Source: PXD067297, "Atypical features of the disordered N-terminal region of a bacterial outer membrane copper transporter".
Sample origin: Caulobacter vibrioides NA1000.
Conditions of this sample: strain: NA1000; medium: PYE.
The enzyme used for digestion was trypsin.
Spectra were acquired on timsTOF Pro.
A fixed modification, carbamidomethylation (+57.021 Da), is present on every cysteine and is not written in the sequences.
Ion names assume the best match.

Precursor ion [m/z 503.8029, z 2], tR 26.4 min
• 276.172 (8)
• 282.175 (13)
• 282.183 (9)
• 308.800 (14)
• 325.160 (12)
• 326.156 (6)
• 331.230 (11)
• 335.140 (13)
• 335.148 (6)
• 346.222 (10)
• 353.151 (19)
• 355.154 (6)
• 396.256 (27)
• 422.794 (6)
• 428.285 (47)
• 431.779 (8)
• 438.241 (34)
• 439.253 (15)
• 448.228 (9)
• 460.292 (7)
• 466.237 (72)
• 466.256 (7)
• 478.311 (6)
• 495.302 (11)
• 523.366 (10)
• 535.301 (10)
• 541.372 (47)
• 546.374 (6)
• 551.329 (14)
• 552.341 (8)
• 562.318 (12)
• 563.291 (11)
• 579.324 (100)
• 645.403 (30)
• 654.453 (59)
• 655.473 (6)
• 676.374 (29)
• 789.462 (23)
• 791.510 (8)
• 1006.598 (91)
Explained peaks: 331.230 (y3 +LAK), 428.285 (y4 +P), 541.372 (y5 +L), 654.453 (y6 +I), 791.510 (y7 +H), 396.256 (y7^2), 431.779 (y8^2 +A), 460.292 (y9^2 +G), 353.151 (b4), 466.237 (b5 +I), 579.324 (b6 +L), 676.374 (b7 +P), 789.462 (b8 +L), 335.148 (b4-H2O), 448.228 (b5-H2O), 325.160 (a4), 438.241 (a5), 551.329 (a6), 495.302 (p-NH3^2), 1006.598 (p)
Potential peptides: {"SGAHILPLAK": "confident, 99%"}
Mods: none | Share of listed intensity explained: 75% | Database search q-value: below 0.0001 | Protein match: non-specific protein-tyrosine kinase (CCNA_00163, A0A0H3C4L4) | Protein positions: 617-626